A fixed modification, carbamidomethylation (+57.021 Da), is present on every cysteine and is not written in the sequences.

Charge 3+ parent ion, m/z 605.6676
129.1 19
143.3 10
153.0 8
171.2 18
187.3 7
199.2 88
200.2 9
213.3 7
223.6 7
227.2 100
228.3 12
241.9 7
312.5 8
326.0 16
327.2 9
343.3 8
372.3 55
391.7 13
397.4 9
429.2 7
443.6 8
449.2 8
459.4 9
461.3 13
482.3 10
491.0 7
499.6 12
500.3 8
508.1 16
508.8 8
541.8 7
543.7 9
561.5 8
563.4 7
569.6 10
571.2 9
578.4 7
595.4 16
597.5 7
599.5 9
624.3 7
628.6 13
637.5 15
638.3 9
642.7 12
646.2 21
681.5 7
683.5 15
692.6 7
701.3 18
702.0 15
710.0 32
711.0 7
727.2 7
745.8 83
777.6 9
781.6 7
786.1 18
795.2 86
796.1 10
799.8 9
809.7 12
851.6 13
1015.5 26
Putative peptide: LLVAQTSSPHSGHKPQK
How sure: confident
Chemical formula: C79H131N25O24
Monoisotopic mass: 1813.9799 Da
Precursor mass error: +0.6 ppm
Bonds covered: 12 of 16
Organism: Homo sapiens
Neutral mass: 1813.981 Da
Annotation:
372.3 y3
637.5 y5
781.6 y7
1015.5 y9
595.4 y11^2+
646.2 y12^2+
710.0 y13^2+
745.8 y14^2+
795.2 y15^2+
851.6 y16^2+
227.2 b2
397.4 b4
449.2 b9^2+
561.5 b11^2+
786.1 y15-H2O^2+
199.2 a2
482.3 y4-H2O or b14^3+

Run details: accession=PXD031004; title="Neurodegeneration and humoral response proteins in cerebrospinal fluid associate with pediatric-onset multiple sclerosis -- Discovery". In terms of species, the sample is from Homo sapiens. Conditions of this sample: material: cerebrospinal fluid; time: first demyelinating attack. The proteins had been digested by trypsin. Tandem mass spectra were obtained on Orbitrap Fusion. Fragment m/z values are accurate only to about 0.5.